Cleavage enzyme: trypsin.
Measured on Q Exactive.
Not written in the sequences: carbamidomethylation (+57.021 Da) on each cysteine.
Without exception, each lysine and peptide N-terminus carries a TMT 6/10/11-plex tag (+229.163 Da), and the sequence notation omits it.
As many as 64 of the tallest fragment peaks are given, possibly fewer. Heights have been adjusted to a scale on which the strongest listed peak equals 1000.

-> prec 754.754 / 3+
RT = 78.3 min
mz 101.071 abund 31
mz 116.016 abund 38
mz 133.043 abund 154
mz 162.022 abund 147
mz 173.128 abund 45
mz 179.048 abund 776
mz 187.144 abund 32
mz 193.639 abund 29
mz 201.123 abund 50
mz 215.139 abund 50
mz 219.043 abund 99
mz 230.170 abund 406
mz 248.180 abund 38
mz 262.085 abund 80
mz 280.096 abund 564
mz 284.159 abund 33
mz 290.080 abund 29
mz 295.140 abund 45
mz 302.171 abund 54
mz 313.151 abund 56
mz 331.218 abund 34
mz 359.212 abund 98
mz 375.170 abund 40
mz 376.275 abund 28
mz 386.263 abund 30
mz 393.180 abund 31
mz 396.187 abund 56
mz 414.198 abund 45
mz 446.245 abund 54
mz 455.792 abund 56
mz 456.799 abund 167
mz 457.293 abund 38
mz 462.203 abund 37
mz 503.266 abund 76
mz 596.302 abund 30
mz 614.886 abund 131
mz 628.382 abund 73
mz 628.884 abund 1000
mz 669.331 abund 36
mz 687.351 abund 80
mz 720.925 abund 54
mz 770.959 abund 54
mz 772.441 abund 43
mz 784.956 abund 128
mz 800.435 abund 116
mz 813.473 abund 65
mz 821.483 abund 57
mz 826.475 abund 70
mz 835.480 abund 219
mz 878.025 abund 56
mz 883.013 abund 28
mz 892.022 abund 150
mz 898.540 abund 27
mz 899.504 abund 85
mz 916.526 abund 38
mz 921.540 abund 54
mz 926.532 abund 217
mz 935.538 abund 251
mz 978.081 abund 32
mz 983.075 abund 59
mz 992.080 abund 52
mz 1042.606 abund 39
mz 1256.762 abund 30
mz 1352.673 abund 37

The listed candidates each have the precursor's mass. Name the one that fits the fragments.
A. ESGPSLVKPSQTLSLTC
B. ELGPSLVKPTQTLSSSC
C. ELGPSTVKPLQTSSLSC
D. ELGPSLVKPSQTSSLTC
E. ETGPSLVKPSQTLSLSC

Best fit: A
Matched b and y ions: 18 for A, 4 for B, 3 for C, 9 for D and 3 for E.

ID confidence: 99%
Identified fragments: 628.884 = b8²⁺, 179.048 = y1, 280.096 = y2, 230.170 = tag ion, 935.538 = b14²⁺, 835.480 = b12²⁺, 926.532 = b14-H2O²⁺, 133.043 = immonium C(cam), 892.022 = b13²⁺, 784.956 = b11²⁺, 800.435 = b6, 359.212 = b1, 899.504 = b7, 687.351 = b5, 262.085 = y2-H2O, 503.266 = b3, 826.475 = b12-H2O²⁺, 983.075 = b15-H2O²⁺, 313.151 = int PSQ, 446.245 = b2, 720.925 = b10²⁺, 302.171 = int TLS, 992.080 = b15²⁺, 215.139 = int TL, 201.123 = int SL, 414.198 = int PSQT, 173.128 = int SL-CO, 295.140 = int PSQ-H2O, 772.441 = a6, 375.170 = y3-H2O, 1042.606 = b16²⁺, 462.203 = y4-H2O, 331.218 = a1, 284.159 = int TLS-H2O, 187.144 = int TL-CO, 393.180 = y3, 101.071 = immonium Q, 1256.762 = b8, 883.013 = b13-H2O²⁺